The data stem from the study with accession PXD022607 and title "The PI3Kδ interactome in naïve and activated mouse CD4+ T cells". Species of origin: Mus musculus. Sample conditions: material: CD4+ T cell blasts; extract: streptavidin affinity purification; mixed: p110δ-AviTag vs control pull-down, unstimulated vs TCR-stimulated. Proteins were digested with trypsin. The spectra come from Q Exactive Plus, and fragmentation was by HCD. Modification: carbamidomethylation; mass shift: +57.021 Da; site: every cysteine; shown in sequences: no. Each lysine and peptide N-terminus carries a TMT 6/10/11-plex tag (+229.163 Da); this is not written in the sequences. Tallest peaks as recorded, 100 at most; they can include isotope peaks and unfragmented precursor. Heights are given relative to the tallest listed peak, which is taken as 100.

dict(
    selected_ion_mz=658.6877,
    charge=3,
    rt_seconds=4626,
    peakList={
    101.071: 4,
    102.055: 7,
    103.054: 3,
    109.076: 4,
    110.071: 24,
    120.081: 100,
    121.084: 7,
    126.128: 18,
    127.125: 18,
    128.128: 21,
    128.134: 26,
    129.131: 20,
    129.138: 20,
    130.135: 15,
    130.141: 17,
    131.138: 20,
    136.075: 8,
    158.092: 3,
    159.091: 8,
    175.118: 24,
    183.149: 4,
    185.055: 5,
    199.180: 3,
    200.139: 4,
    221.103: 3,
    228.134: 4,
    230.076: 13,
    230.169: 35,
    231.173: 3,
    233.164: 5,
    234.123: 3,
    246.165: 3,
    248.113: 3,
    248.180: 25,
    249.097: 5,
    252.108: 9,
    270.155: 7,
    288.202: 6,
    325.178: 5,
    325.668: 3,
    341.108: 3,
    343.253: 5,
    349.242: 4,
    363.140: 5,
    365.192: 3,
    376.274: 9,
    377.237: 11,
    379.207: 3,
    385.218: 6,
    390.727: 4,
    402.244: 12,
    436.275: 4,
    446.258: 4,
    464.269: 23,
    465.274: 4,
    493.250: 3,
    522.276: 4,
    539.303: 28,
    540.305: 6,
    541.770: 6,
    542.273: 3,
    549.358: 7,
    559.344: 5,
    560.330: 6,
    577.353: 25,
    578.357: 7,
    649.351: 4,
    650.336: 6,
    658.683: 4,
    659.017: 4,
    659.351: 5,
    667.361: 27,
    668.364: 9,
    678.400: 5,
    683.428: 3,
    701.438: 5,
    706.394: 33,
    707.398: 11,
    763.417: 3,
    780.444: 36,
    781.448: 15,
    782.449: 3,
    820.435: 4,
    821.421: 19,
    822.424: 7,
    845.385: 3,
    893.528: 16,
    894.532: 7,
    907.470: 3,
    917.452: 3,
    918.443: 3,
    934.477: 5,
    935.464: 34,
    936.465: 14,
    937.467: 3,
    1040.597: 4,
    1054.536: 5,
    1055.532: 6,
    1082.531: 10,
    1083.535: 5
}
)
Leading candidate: FSLENNFLLQHNIR [probable]
Monoisotopic mass: 1973.0686 Da
Precursor error: -13.8 ppm
Cleavages seen: 13 of 13
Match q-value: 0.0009
Protein match: Signal transducer and activator of transcription 1 (Stat1, P42225)
Location: 71-84
Species: Mus musculus
Neutral mass: 1973.041 Da
Residues the ladder does not order: none
Fragment assignments:
ion	m/z
F immonium	120.081
y6	780.444
cleaved tag	230.169
b4	706.394
y4	539.303
y5	667.361
reporter	128.134
b3	577.353
H immonium	110.071
y1	175.118
b2	464.269
reporter	128.128
reporter	129.138
reporter	129.131
reporter	131.138
reporter	127.125
reporter	126.128
reporter	130.141
y7	893.528
reporter	130.135
y6 isotope	781.448
y3	402.244
b4 isotope	707.398
b1	377.237
internal HN	252.108
y5 isotope	668.364
a3	549.358
F immonium isotope	121.084
y4++	270.155
y7 isotope	894.532
E immonium	102.055
b3 isotope	578.357
y5-NH3	650.336
y4 isotope	540.305
y3-NH3	385.218
y2	288.202
a4	678.400
b3-H2O	559.344
b6	934.477
y8	1040.597
Q immonium	101.071
a1	349.242
y6++	390.727
y4-NH3	522.276
b2-H2O	446.258
internal NI-CO	200.139
internal NI	228.134
b5	820.435
a2	436.275
b2 isotope	465.274
internal HNI	365.192
y1-NH3	158.092
internal LQH	379.207
y6 2nd isotope	782.449
b6-NH3	917.452
internal LQHN	493.250
y6-NH3	763.417
cleaved tag isotope	231.173
y5-NH3++	325.668